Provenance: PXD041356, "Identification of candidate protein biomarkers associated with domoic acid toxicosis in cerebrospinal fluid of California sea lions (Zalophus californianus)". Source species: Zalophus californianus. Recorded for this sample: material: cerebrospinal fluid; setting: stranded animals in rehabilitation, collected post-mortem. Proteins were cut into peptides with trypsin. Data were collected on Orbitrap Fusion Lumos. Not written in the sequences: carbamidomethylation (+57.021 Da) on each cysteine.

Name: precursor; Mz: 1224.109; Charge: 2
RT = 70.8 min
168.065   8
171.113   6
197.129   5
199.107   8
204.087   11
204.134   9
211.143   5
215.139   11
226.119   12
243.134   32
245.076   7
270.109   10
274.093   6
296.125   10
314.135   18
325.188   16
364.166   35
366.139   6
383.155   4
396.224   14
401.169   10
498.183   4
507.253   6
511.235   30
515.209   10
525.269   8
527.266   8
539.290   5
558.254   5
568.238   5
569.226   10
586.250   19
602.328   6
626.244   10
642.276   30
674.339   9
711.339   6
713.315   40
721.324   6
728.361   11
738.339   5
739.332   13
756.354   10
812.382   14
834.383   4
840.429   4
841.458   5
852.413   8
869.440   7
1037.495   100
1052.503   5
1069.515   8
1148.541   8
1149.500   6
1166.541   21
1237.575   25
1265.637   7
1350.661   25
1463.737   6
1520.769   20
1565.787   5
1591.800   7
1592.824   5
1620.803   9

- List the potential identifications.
  LEVPTDSNAGLLAEPQVAMFCGK
Assignment confidence: very strong, 99%
Other contenders: n/a

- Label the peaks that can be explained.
  * 204.13 = y2
* 364.17 = y3
* 511.24 = y4
* 642.28 = y5
* 713.32 = y6
* 812.38 = y7
* 1037.50 = y9
* 1166.54 = y10
* 1237.58 = y11
* 1350.66 = y12
* 1463.74 = y13
* 1520.77 = y14
* 1591.80 = y15
* 243.13 = b2
* 1149.50 = y10-NH3
* 215.14 = a2
* 171.11 = int. GL
* 197.13 = int. VP
* 199.11 = int. PT
* 226.12 = int. PQ
* 296.13 = int. PTD-H2O
* 314.14 = int. PTD
* 325.19 = int. PQV
* 396.22 = int. PQVA
* 401.17 = int. PTDS
* 515.21 = int. PTDSN
* 527.27 = int. PQVAM
* 586.25 = int. PTDSNA
* 674.34 = int. PQVAMF

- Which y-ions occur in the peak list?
  y2, y3, y4, y5, y6, y7, y9, y10, y11, y12, y13, y14 and y15.

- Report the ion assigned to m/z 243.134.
  Peak m/z 243.134 -> b2: the first 2 residues (LE), charge 1+.

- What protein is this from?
  Amyloid-beta A4 protein (LOC113916785, A0A6J2C891), residues 18 to 40.